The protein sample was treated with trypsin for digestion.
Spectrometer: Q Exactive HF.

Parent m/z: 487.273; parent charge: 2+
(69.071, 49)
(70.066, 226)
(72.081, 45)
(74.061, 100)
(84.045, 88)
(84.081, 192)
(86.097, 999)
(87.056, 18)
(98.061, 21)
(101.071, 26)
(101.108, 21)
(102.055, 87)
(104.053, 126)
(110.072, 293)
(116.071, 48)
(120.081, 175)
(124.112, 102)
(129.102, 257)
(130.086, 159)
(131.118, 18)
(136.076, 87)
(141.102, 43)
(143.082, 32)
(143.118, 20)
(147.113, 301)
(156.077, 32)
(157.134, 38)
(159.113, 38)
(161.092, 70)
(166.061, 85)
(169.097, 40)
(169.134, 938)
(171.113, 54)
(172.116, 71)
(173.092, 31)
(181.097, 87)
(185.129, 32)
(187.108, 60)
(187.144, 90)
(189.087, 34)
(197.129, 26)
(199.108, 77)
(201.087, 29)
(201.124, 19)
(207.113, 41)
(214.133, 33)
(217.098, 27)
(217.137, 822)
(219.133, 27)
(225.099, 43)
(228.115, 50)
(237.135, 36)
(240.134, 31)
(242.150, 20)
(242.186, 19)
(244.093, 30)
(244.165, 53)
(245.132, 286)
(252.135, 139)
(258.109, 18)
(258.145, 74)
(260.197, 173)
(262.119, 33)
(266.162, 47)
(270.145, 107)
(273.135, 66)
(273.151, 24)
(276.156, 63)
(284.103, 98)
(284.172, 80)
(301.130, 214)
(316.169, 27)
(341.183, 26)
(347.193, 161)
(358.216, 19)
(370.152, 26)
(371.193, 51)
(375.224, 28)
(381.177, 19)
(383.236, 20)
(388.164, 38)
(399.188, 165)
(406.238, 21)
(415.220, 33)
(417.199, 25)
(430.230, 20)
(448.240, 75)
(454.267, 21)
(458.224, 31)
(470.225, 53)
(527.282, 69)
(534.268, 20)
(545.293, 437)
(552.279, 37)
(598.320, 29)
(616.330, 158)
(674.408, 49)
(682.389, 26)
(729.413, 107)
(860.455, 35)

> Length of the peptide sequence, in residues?
9 residues long.

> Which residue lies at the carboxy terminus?
Lysine, i.e. K.

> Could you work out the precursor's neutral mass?
The calculation (m/z − 1.00728) × 2 returns 972.531 Da.

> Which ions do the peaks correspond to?
mz,ion
147.113,y1+
276.156,y2+
347.193,y3+
448.240,y4+
545.293,y5+
273.151,y5++
616.330,y6+
729.413,y7+
860.455,y8+
245.132,b2+
358.216,b3+
129.102,y1-H2O+
130.086,y1-NH3+
258.145,y2-H2O+
430.230,y4-H2O+
527.282,y5-H2O+
598.320,y6-H2O+
217.137,a2+
141.102,int(AP-CO)
157.134,int(LA-CO)
169.097,int(AP)
171.113,int(PT-CO)
173.092,int(TA)
181.097,int(PT-H2O)
185.129,int(LA)
199.108,int(PT)
201.087,int(AE)
252.135,int(APT-H2O)
270.145,int(APT)
316.169,int(MLA)
341.183,int(APTA)
399.188,int(PTAE)
70.066,imm. P
74.061,imm. T
84.045,imm. E-H2O
84.081,imm. K-NH3
86.097,imm. L/I
101.108,imm. K
102.055,imm. E
104.053,imm. M

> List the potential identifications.
IMLAPTAEK - very strong, 99%

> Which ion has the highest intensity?
m/z 86.097 is imm. L/I: the immonium ion of leucine or isoleucine.

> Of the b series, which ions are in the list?
b2 and b3.

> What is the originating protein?
Translation initiation factor IF-3 (infC, P65139), residues 167 to 175.